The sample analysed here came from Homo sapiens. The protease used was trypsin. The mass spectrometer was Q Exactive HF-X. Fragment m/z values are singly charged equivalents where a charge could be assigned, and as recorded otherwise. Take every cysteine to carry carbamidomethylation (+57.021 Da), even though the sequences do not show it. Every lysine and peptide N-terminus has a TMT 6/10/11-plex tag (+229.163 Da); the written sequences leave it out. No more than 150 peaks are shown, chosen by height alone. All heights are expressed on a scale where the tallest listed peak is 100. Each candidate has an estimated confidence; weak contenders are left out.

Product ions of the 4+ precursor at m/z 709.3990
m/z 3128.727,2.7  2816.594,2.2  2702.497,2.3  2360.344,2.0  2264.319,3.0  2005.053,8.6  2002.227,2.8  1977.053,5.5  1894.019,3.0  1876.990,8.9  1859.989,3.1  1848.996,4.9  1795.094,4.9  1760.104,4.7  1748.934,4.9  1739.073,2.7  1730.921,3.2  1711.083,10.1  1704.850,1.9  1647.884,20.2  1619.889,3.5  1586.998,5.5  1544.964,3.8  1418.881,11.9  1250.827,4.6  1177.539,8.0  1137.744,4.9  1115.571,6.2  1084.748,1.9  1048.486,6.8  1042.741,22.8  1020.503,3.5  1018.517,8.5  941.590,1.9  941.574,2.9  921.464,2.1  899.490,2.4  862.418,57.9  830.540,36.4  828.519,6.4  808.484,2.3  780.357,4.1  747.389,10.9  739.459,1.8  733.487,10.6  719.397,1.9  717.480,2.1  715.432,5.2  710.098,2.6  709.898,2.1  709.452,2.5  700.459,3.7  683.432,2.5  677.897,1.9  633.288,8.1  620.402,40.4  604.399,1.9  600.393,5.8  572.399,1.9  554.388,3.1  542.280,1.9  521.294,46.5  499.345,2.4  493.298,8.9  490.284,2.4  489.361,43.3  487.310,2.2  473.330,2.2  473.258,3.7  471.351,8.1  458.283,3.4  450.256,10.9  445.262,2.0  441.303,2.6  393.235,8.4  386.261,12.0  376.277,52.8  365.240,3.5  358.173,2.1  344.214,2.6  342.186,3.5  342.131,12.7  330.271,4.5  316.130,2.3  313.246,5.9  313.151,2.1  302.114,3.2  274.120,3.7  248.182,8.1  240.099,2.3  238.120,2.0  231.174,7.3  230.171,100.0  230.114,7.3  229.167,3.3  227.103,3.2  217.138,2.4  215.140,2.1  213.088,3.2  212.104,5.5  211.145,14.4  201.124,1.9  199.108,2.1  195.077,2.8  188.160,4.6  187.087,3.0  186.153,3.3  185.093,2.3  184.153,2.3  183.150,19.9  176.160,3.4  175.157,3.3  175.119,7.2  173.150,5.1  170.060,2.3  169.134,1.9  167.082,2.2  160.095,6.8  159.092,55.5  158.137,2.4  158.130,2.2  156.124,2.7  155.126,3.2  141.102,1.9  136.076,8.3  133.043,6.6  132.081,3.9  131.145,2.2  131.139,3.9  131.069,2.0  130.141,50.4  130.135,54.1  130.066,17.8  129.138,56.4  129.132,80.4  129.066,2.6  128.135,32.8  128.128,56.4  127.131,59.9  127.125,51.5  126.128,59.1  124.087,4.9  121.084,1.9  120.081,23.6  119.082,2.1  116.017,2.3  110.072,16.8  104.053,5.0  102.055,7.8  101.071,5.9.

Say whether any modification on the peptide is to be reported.
No, none.

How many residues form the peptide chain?
Its length is 18 residues.

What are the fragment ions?
376.277 is y1, 489.361 is y2, 620.402 is y3, 733.487 is y4, 830.540 is y5, 1544.964 is y9, 393.235 is b1, 450.256 is b2, 521.294 is b3, 747.389 is b5, 862.418 is b6, 1177.539 is b8, 1647.884 is b10, 1748.934 is b11, 1876.990 is b12, 2005.053 is b13, 471.351 is y2-H2O, 941.574 is y6-NH3, 1730.921 is b11-H2O, 365.240 is a1, 493.298 is a3, 719.397 is a5, 1619.889 is a10, 1848.996 is a12, 1977.053 is a13, 129.066 is int. GA, 183.150 is int. PL-CO, 199.108 is int. PE-CO, 211.145 is int. PL, 212.104 is int. TQ-H2O, 227.103 is int. PE, 230.114 is int. TQ, 274.120 is int. DW-CO, 302.114 is int. DW, 316.130 is int. WE, 342.131 is int. PED, 342.186 is int. PLM, 358.173 is int. TQQ, 554.388 is int. LKT-H2O, 572.399 is int. LKT, 600.393 is int. ELK, 700.459 is int. LKTQ, 715.432 is int. KTQQ, 101.071 is Q immonium, 102.055 is E immonium, 104.053 is M immonium, 136.076 is Y immonium, 159.092 is W immonium, 230.171 is tag ion, 126.128 is reporter, 127.125 is reporter, 127.131 is reporter, 128.128 is reporter, 128.135 is reporter, 129.132 is reporter, 129.138 is reporter, 130.135 is reporter, 130.141 is reporter, 131.139 is reporter, 131.145 is reporter, 160.095 is W immonium isotope, 184.153 is int. PL-CO isotope, 231.174 is tag ion isotope

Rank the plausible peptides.
1) YGAPEDWELKTQQPLMLK - 0.99

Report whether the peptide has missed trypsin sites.
1, located after K10.